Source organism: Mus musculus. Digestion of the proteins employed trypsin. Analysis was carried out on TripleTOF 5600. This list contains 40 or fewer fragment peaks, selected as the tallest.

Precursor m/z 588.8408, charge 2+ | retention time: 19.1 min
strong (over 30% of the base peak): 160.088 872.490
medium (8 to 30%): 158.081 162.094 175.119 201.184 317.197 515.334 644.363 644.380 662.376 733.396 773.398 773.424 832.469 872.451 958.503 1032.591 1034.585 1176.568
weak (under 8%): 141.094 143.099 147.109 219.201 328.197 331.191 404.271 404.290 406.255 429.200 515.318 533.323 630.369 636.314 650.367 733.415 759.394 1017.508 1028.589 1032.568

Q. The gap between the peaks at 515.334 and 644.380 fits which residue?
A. Subtraction gives 129.046, which matches the residue mass of glutamate (E) (129.043).

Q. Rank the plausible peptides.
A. (itraq8)-VEEAVVAR, 90%

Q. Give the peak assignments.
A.
| m/z | ion |
|---|---|
| 175.12 | y1 |
| 328.20 | y3-NH3 |
| 429.20 | int(EEAV) |
| 515.32 | b2-H2O |
| 515.33 | y5 |
| 533.32 | b2 |
| 644.36 | b3-H2O |
| 644.38 | y6 |
| 662.38 | b3 |
| 733.40 | b4 |
| 773.42 | y7 |
| 832.47 | b5 |